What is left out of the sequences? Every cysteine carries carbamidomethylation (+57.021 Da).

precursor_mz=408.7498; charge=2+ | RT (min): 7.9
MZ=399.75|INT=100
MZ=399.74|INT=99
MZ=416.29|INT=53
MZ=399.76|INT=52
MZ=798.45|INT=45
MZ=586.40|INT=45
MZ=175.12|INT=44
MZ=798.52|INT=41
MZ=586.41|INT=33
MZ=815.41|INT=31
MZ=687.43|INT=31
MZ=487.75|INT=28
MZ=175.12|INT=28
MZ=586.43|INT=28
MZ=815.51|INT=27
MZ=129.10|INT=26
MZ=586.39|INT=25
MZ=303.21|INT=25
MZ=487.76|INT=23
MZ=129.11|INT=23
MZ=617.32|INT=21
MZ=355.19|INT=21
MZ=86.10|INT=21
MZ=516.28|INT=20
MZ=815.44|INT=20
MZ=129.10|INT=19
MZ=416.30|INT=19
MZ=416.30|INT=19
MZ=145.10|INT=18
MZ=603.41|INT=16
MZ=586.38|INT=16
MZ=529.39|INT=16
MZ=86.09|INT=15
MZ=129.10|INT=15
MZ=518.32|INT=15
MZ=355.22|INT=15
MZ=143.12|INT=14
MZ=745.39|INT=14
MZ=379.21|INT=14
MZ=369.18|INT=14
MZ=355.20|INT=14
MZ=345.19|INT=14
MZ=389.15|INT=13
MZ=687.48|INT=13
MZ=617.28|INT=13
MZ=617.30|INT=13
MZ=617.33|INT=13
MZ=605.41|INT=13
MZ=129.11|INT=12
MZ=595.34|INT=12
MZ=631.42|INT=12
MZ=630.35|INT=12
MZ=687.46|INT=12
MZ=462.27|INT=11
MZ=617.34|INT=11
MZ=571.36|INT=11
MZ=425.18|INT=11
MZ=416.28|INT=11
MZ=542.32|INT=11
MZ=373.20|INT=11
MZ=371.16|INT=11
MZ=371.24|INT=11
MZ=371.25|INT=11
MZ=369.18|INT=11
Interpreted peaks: 175.12 = y1+ +R, 303.21 = y2+ +K, 416.30 = y3+ +I, 529.39 = y4+ +I, 586.40 = y5+ +G, 687.46 = y6+ +T, 399.75 = parent-H2O++, 86.10 = immonium L/I
Rank 1: ETGIIKR
Estimated probability: 99%
Could also be: -
Mods: none; Chemical formula: C35H65N11O11; Error: -1.8 ppm; Share of listed intensity explained: 18%; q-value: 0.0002; Order taken from the database: none

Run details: The sample was sourced from Streptomyces globisporus. Experimental condition: material: mycelium; setting: rhizosphere isolate of wild medicinal plants; medium: ISP-4 broth; time: 3 days growth; extract: intracellular proteins, tryptic digest. Digestion of the proteins employed trypsin. Note that the instrument was TripleTOF 5600.